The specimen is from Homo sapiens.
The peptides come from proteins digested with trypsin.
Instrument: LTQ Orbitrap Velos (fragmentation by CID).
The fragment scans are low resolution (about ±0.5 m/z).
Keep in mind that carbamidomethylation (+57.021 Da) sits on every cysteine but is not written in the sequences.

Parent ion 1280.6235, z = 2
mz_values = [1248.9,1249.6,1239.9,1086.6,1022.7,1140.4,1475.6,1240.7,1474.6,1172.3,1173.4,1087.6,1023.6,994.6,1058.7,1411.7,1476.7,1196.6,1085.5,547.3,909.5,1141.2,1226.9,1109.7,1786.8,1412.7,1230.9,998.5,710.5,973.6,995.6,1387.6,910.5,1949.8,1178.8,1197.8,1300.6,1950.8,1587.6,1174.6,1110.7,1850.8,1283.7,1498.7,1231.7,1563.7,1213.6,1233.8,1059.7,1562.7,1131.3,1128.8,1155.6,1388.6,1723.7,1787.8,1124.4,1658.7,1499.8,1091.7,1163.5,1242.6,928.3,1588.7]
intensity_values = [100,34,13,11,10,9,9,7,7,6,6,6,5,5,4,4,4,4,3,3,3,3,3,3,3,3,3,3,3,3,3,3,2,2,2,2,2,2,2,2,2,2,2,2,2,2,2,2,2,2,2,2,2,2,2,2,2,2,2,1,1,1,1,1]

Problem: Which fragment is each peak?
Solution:
- y5, 547.3
- y6 +Y, 710.5
- y8 +CQ, 998.5
- y9 +S, 1085.5
- y11 +SQ, 1300.6
- y12 +S, 1387.6
- y13 +S, 1474.6
- y14 +I, 1587.6
- y21^2, 1178.8
- b9, 973.6
- b10 +I, 1086.6
- b14, 1475.6
- b15 +S, 1562.7
- y10-17, 1196.6
- b11-18, 1155.6
- b12-18, 1242.6
- a10, 1058.7
- b10 M+1, 1087.6
- y10-17 M+1, 1197.8
- y12 M+1, 1388.6
- b14 M+1, 1476.7
- b15 M+1, 1563.7
- y14 M+1, 1588.7

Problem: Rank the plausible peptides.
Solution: {"GM[Oxidation]TRPLSTLISSSQSCQYTLDAK": 0.99}